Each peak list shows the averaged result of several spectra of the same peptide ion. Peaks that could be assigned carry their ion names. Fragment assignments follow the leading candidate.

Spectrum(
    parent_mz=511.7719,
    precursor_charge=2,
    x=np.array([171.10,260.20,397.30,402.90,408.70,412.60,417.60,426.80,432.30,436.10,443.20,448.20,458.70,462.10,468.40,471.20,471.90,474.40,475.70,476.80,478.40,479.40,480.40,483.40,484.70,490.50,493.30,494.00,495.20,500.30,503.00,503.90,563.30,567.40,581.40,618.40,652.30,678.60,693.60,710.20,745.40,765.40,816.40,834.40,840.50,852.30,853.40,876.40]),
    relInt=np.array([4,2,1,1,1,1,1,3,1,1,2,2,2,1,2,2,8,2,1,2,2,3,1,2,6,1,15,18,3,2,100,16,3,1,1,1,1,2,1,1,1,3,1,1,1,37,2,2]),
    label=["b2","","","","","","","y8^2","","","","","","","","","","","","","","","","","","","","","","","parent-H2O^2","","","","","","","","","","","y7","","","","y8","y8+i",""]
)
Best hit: AVSSSTTEIK, near certain
PTMs: none; Formula: C42H75N11O18; Monoisotopic mass: 1021.5292 Da; Cleavages seen: 2 of 9

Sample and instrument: This sample is of Schizosaccharomyces pombe origin. Method used for fragmentation: CID. Fragment tolerance: 0.5 m/z.